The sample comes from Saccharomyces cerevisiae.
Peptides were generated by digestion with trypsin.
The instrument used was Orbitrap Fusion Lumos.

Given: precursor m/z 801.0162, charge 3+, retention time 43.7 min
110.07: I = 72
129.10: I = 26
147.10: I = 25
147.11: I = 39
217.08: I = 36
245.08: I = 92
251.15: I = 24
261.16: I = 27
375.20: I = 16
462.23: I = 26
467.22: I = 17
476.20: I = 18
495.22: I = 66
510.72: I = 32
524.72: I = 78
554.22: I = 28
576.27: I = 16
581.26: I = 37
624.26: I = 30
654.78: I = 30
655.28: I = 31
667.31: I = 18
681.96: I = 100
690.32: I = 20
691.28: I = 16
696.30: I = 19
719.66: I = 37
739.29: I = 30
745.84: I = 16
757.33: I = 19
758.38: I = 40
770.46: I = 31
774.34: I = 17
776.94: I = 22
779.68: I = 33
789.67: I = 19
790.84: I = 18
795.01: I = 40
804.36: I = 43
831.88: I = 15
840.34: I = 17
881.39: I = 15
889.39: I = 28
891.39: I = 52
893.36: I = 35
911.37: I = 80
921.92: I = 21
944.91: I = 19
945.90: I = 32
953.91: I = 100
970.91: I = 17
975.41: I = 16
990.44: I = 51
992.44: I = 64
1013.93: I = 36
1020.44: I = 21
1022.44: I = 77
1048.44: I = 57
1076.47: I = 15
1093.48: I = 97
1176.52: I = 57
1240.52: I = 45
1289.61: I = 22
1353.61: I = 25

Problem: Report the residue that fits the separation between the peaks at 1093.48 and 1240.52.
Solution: A difference of 147.04 is observed; it matches methionine (M) with oxidation, residue mass 147.04.

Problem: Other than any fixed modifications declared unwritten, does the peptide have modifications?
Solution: Yes, it bears oxidation on M11.

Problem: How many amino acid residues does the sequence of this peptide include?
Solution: 21 residues long.

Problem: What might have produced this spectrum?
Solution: DEIHEDTAHLM[+15.9949]TTSNNNSNNK
Match probability: 99%

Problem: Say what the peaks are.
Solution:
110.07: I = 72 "immonium H"
129.10: I = 26 "y1-H2O"
147.10: I = 25 "unassigned"
147.11: I = 39 "y1"
217.08: I = 36 "a2"
245.08: I = 92 "b2"
251.15: I = 24 "internal IH"
261.16: I = 27 "y2"
375.20: I = 16 "y3"
462.23: I = 26 "y4"
467.22: I = 17 "a4"
476.20: I = 18 "unassigned"
495.22: I = 66 "b4"
510.72: I = 32 "unassigned"
524.72: I = 78 "b9²⁺"
554.22: I = 28 "unassigned"
576.27: I = 16 "y5"
581.26: I = 37 "b10²⁺"
624.26: I = 30 "b5"
654.78: I = 30 "b11²⁺"
655.28: I = 31 "b11²⁺ 13C"
667.31: I = 18 "unassigned"
681.96: I = 100 "y18³⁺"
690.32: I = 20 "y6"
691.28: I = 16 "unassigned"
696.30: I = 19 "b12-H2O²⁺"
719.66: I = 37 "y19³⁺"
739.29: I = 30 "b6"
745.84: I = 16 "y13²⁺"
757.33: I = 19 "unassigned"
758.38: I = 40 "unassigned"
770.46: I = 31 "unassigned"
774.34: I = 17 "unassigned"
776.94: I = 22 "unassigned"
779.68: I = 33 "precursor-CH4SO³⁺"
789.67: I = 19 "unassigned"
790.84: I = 18 "unassigned"
795.01: I = 40 "precursor-H2O³⁺"
804.36: I = 43 "y7"
831.88: I = 15 "y15²⁺"
840.34: I = 17 "b7"
881.39: I = 15 "unassigned"
889.39: I = 28 "y16²⁺"
891.39: I = 52 "y8"
893.36: I = 35 "b8-H2O"
911.37: I = 80 "b8"
921.92: I = 21 "y17-CH4SO²⁺"
944.91: I = 19 "y17-H2O²⁺"
945.90: I = 32 "unassigned"
953.91: I = 100 "y17²⁺"
970.91: I = 17 "unassigned"
975.41: I = 16 "y9-NH3"
990.44: I = 51 "y18-CH4SO²⁺"
992.44: I = 64 "y9"
1013.93: I = 36 "b18²⁺"
1020.44: I = 21 "a9"
1022.44: I = 77 "y18²⁺"
1048.44: I = 57 "b9"
1076.47: I = 15 "y10-NH3"
1093.48: I = 97 "y10"
1176.52: I = 57 "y11-CH4SO"
1240.52: I = 45 "y11"
1289.61: I = 22 "y12-CH4SO"
1353.61: I = 25 "y12"